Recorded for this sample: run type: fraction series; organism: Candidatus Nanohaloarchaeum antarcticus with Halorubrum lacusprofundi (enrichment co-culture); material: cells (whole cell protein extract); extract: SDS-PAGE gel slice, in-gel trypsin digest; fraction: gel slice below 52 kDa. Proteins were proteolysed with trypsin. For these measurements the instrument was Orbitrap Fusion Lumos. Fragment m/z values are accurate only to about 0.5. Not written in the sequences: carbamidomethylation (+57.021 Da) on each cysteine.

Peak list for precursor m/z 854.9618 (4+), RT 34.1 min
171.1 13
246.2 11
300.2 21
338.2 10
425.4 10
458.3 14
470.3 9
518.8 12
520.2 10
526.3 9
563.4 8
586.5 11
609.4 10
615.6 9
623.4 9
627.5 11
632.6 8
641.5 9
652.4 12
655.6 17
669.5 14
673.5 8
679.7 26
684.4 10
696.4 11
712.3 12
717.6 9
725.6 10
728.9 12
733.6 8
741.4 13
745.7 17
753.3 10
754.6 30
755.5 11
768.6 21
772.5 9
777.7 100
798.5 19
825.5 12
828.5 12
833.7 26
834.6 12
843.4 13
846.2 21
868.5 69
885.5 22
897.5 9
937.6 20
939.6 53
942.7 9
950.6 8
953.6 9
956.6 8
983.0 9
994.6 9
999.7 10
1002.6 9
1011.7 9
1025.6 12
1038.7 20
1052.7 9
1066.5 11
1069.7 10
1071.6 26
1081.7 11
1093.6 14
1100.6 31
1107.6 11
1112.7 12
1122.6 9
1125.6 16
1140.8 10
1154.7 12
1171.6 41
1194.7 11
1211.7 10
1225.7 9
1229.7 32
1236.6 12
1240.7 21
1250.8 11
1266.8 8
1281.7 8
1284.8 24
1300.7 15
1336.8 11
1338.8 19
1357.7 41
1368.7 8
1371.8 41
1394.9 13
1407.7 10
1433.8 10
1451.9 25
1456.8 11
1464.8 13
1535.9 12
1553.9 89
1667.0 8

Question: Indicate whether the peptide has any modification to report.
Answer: No, nothing to report.

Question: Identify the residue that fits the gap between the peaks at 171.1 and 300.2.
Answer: The two peaks differ by 129.1; this matches glutamate (E), residue mass 129.0.

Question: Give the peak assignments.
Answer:
798.5  y8
885.5  y9
1071.6  y10
1229.7  y12
615.6  y12 2+
1300.7  y13
1357.7  y14
1456.8  y15
1553.9  y16
777.7  y16 2+
1667.0  y17
939.6  y19 2+
1368.7  y28 2+
171.1  b2
300.2  b3
470.3  b5
655.6  b14 2+
1266.8  b26 2+
1107.6  b12-NH3
868.5  y9-NH3 or a10
1211.7  y24 2+ or y12-H2O

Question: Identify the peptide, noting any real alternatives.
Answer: VAELGPNASGVEKGQTVLLPVGAGTWSTHVTAAAK, 0.99

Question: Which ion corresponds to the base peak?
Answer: The ion observed at m/z 777.7 is y16 2+. It represents the last 16 residues (PVGAGTWSTHVTAAAK), charge 2+.

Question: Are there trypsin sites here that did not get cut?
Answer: The missed-cleavage count is 1, with no cut after K13.

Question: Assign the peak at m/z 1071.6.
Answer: Peak m/z 1071.6 -> y10: the last 10 residues (WSTHVTAAAK), charge 1+.

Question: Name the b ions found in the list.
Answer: b2, b3, b5, b14 and b26.